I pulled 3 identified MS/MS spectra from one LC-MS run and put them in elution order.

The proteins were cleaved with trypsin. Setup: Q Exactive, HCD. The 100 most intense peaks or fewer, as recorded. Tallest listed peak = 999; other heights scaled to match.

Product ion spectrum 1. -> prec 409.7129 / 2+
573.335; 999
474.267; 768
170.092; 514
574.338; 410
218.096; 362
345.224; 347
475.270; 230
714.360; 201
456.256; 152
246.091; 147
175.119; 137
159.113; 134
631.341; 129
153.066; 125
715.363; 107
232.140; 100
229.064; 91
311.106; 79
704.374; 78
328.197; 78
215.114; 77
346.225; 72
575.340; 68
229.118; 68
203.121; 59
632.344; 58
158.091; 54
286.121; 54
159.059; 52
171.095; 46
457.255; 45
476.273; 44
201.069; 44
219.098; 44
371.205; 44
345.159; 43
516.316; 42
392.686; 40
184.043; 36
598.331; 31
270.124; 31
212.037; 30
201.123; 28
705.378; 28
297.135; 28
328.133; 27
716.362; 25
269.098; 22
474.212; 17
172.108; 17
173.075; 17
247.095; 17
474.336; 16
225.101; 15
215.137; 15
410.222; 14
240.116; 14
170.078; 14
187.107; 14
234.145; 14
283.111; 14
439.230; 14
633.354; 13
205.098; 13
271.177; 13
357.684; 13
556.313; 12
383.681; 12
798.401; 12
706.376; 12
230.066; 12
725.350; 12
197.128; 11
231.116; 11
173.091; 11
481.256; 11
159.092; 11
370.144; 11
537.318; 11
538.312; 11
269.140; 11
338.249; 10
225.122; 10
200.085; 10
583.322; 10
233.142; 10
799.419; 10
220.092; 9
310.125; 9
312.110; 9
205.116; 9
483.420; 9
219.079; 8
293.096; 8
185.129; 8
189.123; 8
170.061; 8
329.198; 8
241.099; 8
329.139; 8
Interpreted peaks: 175.12 is y1, 232.14 is y2, 345.22 is y3, 474.27 is y4, 573.34 is y5, 704.37 is y6, 246.09 is b2, 345.16 is b3, 158.09 is y1-NH3, 215.11 is y2-NH3, 328.20 is y3-NH3, 456.26 is y4-H2O, 556.31 is y5-NH3, 229.06 is b2-NH3, 328.13 is b3-NH3, 218.10 is a2, 201.12 is internal VE-CO, 203.12 is internal MV-CO, 229.12 is internal VE, 231.12 is internal MV, 219.10 is a2 iso1, 230.07 is b2-NH3 iso1, 233.14 is y2 iso1, 247.10 is b2 iso1, 329.14 is b3-NH3 iso1, 329.20 is y3-NH3 iso1, 346.23 is y3 iso1, 475.27 is y4 iso1, 476.27 is y4 iso2, 574.34 is y5 iso1, 575.34 is y5 iso2, 705.38 is y6 iso1, 706.38 is y6 iso2
Rank 1: NMVELGR
P(correct): 99%
Alternatives: none
Modified residues: none; Source protein: Large ribosomal subunit protein eL24 (rpl24e, R9TBW7); Stretches of unproven order: none

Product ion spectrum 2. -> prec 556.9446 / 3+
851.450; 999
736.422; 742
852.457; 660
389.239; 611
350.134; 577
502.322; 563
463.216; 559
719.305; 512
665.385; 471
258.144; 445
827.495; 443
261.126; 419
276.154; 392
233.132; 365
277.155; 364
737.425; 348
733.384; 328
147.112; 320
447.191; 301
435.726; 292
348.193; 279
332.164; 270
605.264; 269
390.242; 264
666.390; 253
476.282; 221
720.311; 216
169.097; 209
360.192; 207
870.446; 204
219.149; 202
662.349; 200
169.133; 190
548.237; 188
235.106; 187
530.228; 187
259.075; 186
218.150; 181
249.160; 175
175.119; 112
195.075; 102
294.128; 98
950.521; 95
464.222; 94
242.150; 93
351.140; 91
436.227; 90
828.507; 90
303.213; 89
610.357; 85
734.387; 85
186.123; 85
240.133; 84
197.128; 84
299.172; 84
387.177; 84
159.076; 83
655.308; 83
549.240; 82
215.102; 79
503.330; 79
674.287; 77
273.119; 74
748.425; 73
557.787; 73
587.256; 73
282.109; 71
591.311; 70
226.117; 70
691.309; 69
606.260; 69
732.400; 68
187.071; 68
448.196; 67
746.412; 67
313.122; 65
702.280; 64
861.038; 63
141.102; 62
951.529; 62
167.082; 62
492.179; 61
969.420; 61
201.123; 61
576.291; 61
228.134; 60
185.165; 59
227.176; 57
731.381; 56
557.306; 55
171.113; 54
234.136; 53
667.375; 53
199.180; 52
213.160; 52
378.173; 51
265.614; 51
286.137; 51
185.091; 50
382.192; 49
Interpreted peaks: 147.11 is y1, 276.15 is y2, 389.24 is y3, 502.32 is y4, 665.39 is y5, 736.42 is y6, 851.45 is y7, 950.52 is y8, 261.13 is b2, 332.16 is b3, 447.19 is b4, 548.24 is b5, 605.26 is b6, 719.31 is b7, 258.14 is y2-H2O, 197.13 is b2-CH4SO, 530.23 is b5-H2O, 655.31 is b7-CH4SO, 702.28 is b7-NH3, 233.13 is a2, 691.31 is a7, 159.08 is internal TG, 187.07 is internal AD, 199.18 is internal LI-CO, 215.10 is internal VD, 227.18 is internal LI, 235.11 is internal AY, 249.16 is internal YL-CO, 273.12 is internal TGN, 277.16 is internal YL, 286.14 is internal VDA, 348.19 is internal AYL, 350.13 is internal DAY, 463.22 is internal DAYL, 234.14 is a2 iso1, 351.14 is internal DAY iso1, 390.24 is y3 iso1, 448.20 is b4 iso1, 464.22 is internal DAYL iso1, 503.33 is y4 iso1, 549.24 is b5 iso1, 666.39 is y5 iso1, 720.31 is b7 iso1, 737.43 is y6 iso1, 852.46 is y7 iso1, 951.53 is y8 iso1
Rank 1: M(+15.99)LADTGNVDAYLIEK
P(correct): 99%
Alternatives: none
Modified residues: oxidation on M1; Source protein: Elongation factor 1-alpha (tuf, R9TAT2); Stretches of unproven order: M1-L2

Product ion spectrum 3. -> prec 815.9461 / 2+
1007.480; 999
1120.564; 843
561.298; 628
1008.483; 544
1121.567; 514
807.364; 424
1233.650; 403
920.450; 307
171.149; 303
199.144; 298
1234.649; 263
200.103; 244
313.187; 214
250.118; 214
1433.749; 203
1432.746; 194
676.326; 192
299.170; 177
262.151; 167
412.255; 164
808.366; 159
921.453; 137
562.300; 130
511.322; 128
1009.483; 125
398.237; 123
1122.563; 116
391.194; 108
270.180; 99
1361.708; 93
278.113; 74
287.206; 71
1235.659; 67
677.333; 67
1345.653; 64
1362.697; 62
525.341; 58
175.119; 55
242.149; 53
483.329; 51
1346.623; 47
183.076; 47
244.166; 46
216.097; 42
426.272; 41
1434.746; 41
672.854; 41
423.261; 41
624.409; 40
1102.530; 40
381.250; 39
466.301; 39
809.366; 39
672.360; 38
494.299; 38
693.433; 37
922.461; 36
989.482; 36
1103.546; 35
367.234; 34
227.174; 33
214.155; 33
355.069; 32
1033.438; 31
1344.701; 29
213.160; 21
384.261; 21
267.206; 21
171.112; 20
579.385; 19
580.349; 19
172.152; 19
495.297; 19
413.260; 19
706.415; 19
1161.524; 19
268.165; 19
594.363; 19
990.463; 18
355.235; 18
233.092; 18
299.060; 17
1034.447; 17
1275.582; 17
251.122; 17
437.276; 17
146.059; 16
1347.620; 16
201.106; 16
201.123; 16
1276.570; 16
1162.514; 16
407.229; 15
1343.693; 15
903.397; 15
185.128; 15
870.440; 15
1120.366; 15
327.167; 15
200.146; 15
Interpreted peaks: 175.12 is y1, 807.36 is y7, 920.45 is y8, 1007.48 is y9, 1120.56 is y10, 1233.65 is y11, 1361.71 is y12, 1432.75 is y13, 199.14 is b2, 270.18 is b3, 398.24 is b4, 511.32 is b5, 624.41 is b6, 990.46 is y9-NH3, 1343.69 is y12-H2O, 494.30 is b5-NH3, 693.43 is b7-H2O, 171.15 is a2, 483.33 is a5, 171.11 is internal VA, 200.10 is internal AQ, 201.12 is internal LS, 214.16 is internal QL-CO, 227.17 is internal LL, 242.15 is internal QL, 299.17 is internal VAQ, 313.19 is internal AQL, 355.24 is internal QLL, 412.26 is internal VAQL, 426.27 is internal AQLL, 172.15 is a2 iso1, 200.15 is b2 iso1, 201.11 is internal AQ iso1, 413.26 is internal VAQL iso1, 808.37 is y7 iso1, 809.37 is y7 iso2, 921.45 is y8 iso1, 922.46 is y8 iso2, 1008.48 is y9 iso1, 1009.48 is y9 iso2, 1121.57 is y10 iso1, 1122.56 is y10 iso2, 1234.65 is y11 iso1, 1235.66 is y11 iso2, 1433.75 is y13 iso1, 1434.75 is y13 iso2
Rank 1: VVAQLLSLM(+15.99)DGLEAR
P(correct): 99%
Alternatives: none
Modified residues: oxidation on M9; Source protein: ATPase AAA (MMINT_17110, R9TC18); Stretches of unproven order: M9-A14